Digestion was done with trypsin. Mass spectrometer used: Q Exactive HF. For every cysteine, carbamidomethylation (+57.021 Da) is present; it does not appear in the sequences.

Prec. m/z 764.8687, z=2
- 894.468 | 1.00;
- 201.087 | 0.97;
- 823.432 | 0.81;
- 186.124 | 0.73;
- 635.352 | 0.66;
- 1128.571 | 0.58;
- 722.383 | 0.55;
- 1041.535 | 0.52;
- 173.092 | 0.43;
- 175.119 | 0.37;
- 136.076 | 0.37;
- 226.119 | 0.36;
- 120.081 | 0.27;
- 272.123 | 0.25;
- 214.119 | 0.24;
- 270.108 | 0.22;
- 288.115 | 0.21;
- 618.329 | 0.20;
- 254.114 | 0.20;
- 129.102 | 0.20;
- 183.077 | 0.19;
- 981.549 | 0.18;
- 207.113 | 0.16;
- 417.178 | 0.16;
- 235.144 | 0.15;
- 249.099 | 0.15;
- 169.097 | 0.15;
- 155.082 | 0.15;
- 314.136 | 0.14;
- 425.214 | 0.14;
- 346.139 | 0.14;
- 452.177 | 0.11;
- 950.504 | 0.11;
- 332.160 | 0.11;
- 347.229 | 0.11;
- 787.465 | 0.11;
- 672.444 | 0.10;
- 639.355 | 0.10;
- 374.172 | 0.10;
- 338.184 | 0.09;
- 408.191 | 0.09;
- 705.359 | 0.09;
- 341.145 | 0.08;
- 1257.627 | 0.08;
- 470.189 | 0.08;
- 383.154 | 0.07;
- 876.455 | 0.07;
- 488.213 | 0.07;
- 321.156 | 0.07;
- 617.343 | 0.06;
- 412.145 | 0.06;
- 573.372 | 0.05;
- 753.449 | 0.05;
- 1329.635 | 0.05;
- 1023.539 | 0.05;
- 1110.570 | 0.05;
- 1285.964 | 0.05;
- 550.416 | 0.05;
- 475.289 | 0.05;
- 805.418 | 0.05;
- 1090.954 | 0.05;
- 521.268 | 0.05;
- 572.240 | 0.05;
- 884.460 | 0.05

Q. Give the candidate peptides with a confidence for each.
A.
  EAAESFATSPLSYR (firm, 99%)

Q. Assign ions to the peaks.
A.
m/z 120.08: Imm-F
m/z 136.08: Imm-Y
m/z 173.09: a2
m/z 175.12: y1
m/z 183.08: b2-H2O
m/z 201.09: b2
m/z 254.11: b3-H2O
m/z 272.12: b3
m/z 321.16: y2-NH3
m/z 338.18: y2
m/z 383.15: b4-H2O
m/z 408.19: y3-NH3
m/z 425.21: y3
m/z 470.19: b5-H2O
m/z 521.27: y9^2
m/z 617.34: y5-H2O
m/z 618.33: y5-NH3
m/z 635.35: y5
m/z 705.36: y6-NH3
m/z 722.38: y6
m/z 805.42: y7-H2O
m/z 823.43: y7
m/z 876.46: y8-H2O
m/z 894.47: y8
m/z 1041.54: y9
m/z 1128.57: y10

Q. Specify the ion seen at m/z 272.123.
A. mz=272.123; ion=b3; description=the first 3 residues (EAA), charge 1+

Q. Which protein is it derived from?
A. Pyruvate kinase PKLR (Pklr, P53657), residues 136 to 149.

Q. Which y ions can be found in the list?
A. y1, y2, y3, y5, y6, y7, y8, y9 and y10.

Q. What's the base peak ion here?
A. The m/z 894.468 peak is y8, meaning the last 8 residues (ATSPLSYR), charge 1+.